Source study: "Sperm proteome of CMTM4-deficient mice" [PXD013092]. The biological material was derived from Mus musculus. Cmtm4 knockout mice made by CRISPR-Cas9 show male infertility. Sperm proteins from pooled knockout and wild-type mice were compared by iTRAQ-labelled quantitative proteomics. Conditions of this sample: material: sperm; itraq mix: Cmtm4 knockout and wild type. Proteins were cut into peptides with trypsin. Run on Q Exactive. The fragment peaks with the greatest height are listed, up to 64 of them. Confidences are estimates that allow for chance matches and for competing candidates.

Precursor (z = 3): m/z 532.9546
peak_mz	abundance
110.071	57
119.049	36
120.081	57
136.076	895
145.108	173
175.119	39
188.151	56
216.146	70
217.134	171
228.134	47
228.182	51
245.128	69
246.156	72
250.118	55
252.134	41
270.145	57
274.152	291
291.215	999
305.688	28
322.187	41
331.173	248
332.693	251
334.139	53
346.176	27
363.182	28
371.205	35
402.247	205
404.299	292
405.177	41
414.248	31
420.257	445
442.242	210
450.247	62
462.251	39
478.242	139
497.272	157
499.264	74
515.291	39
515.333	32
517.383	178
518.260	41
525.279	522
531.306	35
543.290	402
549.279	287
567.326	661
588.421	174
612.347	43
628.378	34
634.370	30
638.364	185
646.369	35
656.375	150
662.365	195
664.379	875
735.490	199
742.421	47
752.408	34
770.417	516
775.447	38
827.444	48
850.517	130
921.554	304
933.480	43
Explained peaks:
* 291.22 = y1 +K[iTRAQ4plex]
* 420.26 = y2 +E
* 567.33 = y3 +F
* 664.38 = y4 +P
* 332.69 = y4++
* 827.44 = y5 +Y
* 274.15 = b1 +[iTRAQ4plex]-E
* 371.21 = b2 +P
* 442.24 = b3 +A
* 543.29 = b4 +T
* 656.38 = b5 +I
* 770.42 = b6 +N
* 933.48 = b7 +Y
* 402.25 = y2-H2O
* 646.37 = y4-H2O
* 525.28 = b4-H2O
* 638.36 = b5-H2O
* 752.41 = b6-H2O
* 246.16 = a1
* 414.25 = a3
* 515.29 = a4
* 628.38 = a5
* 742.42 = a6
* 217.13 = internal PF-CO
* 228.13 = internal IN
* 245.13 = internal PF
* 252.13 = internal PAT-H2O
* 270.15 = internal PAT
* 497.27 = internal PATIN
* 120.08 = imm F
* 136.08 = imm Y
* 145.11 = cleaved tag
First choice: [iTRAQ4plex]-EPATINYPFEK[iTRAQ4plex]
Probability: 0.99
Elemental formula: C69[13C]6H113N15[15N]2O21; Calculated monoisotopic mass: 1595.8439 Da; Explained intensity: 71%; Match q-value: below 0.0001; Neutral mass: 1595.842 Da